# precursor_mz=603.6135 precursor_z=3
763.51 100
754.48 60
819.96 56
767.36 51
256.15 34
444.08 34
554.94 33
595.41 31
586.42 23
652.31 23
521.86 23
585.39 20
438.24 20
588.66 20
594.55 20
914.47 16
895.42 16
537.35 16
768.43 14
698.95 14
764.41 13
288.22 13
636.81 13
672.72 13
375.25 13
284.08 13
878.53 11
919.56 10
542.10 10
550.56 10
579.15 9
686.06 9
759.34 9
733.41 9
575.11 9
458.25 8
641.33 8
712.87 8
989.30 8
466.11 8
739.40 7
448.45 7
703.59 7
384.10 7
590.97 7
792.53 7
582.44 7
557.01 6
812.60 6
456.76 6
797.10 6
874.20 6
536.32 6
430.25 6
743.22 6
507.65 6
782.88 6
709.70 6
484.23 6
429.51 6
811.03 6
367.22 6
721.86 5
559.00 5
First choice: [Carbamidomethyl]-LIEHC[Carbamidomethyl]GFQDDVAYGK
How sure: moderate
Other contenders: none
Matched peaks:
ion	m/z
a2	256.15
b2	284.08
y3	367.22
y7-H2O++ or b6-H2O++	375.25
y4	438.24
y8++	448.45
y9++ or b8++	521.86
y5	537.35
y10++	550.56
b9++	579.15
b10++	636.81
y6	652.31
y12++	698.95
b12-H2O++	712.87
b12++	721.86
a6	739.40
y13-H2O++	754.48
y13++	763.51
y7 or b6	767.36
y14++	819.96
y8	895.42
b7	914.47

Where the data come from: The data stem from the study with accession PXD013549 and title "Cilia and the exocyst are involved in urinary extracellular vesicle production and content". Taxonomy: Canis lupus familiaris. Sample details: strain: MDCK; material: extracellular vesicles from conditioned medium; medium: MEM with 5% exosome-depleted FBS; extract: ultracentrifugation pellet, tryptic digest. For digestion, trypsin was used. Spectrometer: LTQ Orbitrap Elite. Expect fragment mass errors of up to 0.5 m/z.